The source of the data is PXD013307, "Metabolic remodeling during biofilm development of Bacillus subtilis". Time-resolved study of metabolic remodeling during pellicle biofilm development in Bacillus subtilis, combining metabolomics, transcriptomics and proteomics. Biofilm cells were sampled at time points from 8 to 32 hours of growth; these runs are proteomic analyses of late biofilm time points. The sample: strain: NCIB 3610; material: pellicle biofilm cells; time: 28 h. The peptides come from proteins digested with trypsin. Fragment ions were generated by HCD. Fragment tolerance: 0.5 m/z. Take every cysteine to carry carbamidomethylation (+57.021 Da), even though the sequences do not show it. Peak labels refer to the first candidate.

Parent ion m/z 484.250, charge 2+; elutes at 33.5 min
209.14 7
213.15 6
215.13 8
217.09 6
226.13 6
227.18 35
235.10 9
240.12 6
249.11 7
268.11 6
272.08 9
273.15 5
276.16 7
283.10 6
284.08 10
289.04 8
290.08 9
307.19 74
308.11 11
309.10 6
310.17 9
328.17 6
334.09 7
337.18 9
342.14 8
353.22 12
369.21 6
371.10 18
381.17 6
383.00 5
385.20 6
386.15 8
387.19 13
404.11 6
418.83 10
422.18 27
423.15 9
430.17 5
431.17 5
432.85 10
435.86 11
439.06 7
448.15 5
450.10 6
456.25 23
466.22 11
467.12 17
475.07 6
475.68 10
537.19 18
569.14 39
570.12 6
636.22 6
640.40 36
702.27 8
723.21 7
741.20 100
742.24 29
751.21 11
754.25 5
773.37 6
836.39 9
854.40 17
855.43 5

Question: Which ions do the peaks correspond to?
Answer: 307.19 (y2 +CK), 422.18 (y3 +D), 569.14 (y4 +F), 640.40 (y5 +A), 741.20 (y6 +T), 371.10 (y6^2), 854.40 (y7 +L), 227.18 (b2 +LL), 328.17 (b3 +T), 289.04 (y2-H2O), 290.08 (y2-NH3), 404.11 (y3-H2O), 836.39 (y7-H2O), 209.14 (b2-H2O), 310.17 (b3-H2O), 381.17 (b4-H2O), 423.15 (y3+i), 570.12 (y4+i), 742.24 (y6+i), 855.43 (y7+i)

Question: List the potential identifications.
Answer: LLTAFDCK - 99%

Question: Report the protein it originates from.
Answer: Putative 2-hydroxyacid dehydrogenase YoaD (yoaD, O34815), residues 181 to 188.

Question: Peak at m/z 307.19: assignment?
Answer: The ion observed at m/z 307.19 is y2. It represents the last 2 residues (CK), charge 1+.